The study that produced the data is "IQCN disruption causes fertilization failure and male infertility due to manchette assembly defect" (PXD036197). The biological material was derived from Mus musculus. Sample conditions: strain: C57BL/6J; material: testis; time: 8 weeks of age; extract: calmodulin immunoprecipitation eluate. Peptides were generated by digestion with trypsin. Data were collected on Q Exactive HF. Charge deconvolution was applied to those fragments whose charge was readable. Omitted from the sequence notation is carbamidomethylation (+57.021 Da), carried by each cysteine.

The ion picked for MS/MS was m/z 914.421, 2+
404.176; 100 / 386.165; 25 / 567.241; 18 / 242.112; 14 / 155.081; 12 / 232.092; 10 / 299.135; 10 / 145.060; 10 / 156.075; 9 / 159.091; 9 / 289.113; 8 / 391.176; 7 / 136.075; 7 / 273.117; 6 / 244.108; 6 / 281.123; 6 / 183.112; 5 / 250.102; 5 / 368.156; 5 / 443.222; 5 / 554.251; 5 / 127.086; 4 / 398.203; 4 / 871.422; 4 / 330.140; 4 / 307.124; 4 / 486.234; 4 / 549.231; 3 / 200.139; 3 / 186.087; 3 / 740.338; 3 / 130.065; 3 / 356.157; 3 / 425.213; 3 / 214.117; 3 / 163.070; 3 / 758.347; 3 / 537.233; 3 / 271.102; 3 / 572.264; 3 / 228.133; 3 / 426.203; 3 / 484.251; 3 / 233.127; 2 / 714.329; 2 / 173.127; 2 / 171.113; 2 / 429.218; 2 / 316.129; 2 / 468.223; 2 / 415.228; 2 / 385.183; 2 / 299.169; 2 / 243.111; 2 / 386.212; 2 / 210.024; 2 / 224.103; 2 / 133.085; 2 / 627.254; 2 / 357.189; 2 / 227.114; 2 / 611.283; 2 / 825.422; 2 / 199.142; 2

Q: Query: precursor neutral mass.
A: 1826.827 Da, from (m/z − 1.00728) × 2.

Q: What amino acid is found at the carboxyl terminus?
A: Serine (S).

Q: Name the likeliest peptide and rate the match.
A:
1. SGQGLEWIGWFYPGSGS, probability 99%

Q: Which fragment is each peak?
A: y2 at 163.070 | y3 at 250.102 | y4 at 307.124 | y5 at 404.176 | y6 at 567.241 | b2 at 145.060 | b3 at 273.117 | b4 at 330.140 | b5 at 443.222 | b6 at 572.264 | b7 at 758.347 | b8 at 871.422 | y3-H2O at 232.092 | y4-H2O at 289.113 | y5-H2O at 386.165 | y6-H2O at 549.231 | b5-H2O at 425.213 | b6-H2O at 554.251 | b7-H2O at 740.338 | a5 at 415.228 | int(PG-CO) at 127.086 | int(PG) at 155.081 | int(GL) at 171.113 | int(GQ) at 186.087 | int(PGS-H2O) at 224.103 | int(PGS) at 242.112 | int(GW) at 244.108 | int(PGSG) at 299.135 | int(QGL) at 299.169 | int(EW) at 316.129 | int(WIG) at 357.189 | int(GWF) at 391.176 | int(GLEW) at 486.234 | imm Y at 136.075 | imm W at 159.091

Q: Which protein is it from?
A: Immunoglobulin heavy variable 1-62-2 (Ighv1-62-2, A0A0A6YXZ4), residues 60 to 76 (other genes whose proteins hold it: 6).